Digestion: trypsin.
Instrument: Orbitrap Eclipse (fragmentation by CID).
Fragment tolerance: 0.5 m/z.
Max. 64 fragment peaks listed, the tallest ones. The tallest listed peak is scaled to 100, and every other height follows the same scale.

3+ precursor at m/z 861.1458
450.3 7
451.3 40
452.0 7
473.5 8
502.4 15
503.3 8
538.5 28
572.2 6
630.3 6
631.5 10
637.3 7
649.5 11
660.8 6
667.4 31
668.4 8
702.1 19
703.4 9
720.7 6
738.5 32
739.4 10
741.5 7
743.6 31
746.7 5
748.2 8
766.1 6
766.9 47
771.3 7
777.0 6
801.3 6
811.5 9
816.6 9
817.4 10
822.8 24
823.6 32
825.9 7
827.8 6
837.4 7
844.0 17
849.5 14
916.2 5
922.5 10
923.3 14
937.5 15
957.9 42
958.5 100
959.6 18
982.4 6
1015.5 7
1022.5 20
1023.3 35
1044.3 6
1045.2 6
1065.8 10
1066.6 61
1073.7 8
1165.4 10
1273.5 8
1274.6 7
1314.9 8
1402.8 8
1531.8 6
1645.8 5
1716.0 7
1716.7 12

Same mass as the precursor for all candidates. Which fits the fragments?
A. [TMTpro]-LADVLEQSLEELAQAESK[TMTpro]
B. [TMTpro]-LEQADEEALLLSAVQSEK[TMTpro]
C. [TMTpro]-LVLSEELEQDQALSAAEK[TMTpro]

A.

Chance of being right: 0.99
Annotated peaks: y1 451.3, y2 538.5, b9^2 637.3, y3-H2O 649.5, y3 667.4, y3 iso1 668.4, b10^2 702.1, y4 738.5, y4 iso1 739.4, b11^2 766.9, b5 816.6, b12^2 822.8, y5-NH3 or b13-H2O^2 849.5, b14^2 922.5, y6 937.5, b15^2 958.5, b16^2 1022.5, b17^2 1065.8, b7 1073.7, b10 1402.8, b11 1531.8, b13 1716.0